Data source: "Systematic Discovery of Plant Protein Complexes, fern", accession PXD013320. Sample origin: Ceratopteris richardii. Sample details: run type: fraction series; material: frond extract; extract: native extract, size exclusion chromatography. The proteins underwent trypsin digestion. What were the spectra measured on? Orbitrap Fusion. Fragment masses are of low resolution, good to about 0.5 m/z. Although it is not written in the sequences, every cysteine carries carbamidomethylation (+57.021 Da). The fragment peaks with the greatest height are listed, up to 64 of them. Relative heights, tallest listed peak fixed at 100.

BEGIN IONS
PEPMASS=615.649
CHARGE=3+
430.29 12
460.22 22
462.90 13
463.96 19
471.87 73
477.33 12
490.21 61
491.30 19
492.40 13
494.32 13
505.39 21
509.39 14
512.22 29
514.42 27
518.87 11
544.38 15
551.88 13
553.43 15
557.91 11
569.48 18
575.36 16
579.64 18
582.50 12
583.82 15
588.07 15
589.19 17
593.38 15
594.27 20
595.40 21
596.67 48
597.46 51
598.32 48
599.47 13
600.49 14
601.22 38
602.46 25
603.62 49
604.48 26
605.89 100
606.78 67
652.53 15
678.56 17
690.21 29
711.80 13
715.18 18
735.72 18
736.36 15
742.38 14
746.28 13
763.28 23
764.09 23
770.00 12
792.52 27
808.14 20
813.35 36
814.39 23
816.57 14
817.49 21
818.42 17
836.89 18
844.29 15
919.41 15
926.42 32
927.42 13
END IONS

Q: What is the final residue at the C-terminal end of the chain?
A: Residue: lysine (K).

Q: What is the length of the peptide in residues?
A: Peptide length = 17 residues.

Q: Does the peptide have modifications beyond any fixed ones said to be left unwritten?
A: No modification to report.

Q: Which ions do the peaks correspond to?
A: 460.22 y8^2 | 490.21 y4 | 491.30 y4+i | 512.22 b5 | 514.42 b10^2 | 690.21 y6 | 742.38 b7 | 813.35 b8 | 814.39 b8+i | 919.41 y8 | 926.42 b9 | 927.42 b9+i

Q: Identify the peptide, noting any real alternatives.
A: LVEAVTEAITQAEPDMK
P(correct): 99%

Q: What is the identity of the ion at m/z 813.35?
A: The peak at m/z 813.35 belongs to b8, i.e. the first 8 residues (LVEAVTEA), charge 1+.

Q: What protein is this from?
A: Glutamate decarboxylase (KP509_34G036400, A0A8T2QKI9), residues 454 to 470.